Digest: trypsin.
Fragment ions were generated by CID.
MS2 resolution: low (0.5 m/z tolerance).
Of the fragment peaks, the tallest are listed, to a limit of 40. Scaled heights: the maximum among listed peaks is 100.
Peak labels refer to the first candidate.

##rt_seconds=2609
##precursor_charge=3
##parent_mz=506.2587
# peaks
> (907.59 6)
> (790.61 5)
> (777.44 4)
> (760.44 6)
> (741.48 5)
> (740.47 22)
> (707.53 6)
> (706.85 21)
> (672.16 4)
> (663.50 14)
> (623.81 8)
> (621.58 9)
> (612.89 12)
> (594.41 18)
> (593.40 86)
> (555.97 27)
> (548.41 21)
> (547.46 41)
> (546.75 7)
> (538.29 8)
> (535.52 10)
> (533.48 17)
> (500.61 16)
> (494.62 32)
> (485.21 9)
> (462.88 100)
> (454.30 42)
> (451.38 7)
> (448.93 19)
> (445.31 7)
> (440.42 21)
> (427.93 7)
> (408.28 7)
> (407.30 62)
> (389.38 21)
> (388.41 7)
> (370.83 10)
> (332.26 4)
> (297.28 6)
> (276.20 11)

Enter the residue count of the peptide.
Length: 9 residues.

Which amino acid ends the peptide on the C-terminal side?
Arginine, R.

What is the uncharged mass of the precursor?
1515.754 Da, i.e. (m/z − 1.00728) × 3.

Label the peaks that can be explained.
m/z 276.20: y2
m/z 297.28: y4++
m/z 332.26: b3++
m/z 370.83: y5++
m/z 389.38: b4++ or y3-H2O
m/z 407.30: y3
m/z 408.28: y3 iso1
m/z 427.93: y6++
m/z 462.88: b5++
m/z 485.21: y7++
m/z 500.61: p-H2O+++
m/z 555.97: b6++
m/z 593.40: y4
m/z 594.41: y4 iso1
m/z 621.58: b7++
m/z 672.16: b8++
m/z 740.47: y5
m/z 741.48: y5 iso1
m/z 760.44: b4-NH3
m/z 777.44: b4
m/z 907.59: b5-NH3

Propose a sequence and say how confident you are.
DK[TMTpro]DNFWMTR
Confidence: 99%

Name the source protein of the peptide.
Actin-related protein 2 (ACTR2, P61160), residues 367 to 375.

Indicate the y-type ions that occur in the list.
y2, y3, y4, y5, y6 and y7.

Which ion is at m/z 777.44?
At m/z 777.44 the ion is b4, which denotes the first 4 residues (DKDN), charge 1+.

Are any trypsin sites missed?
1 missed: after K2.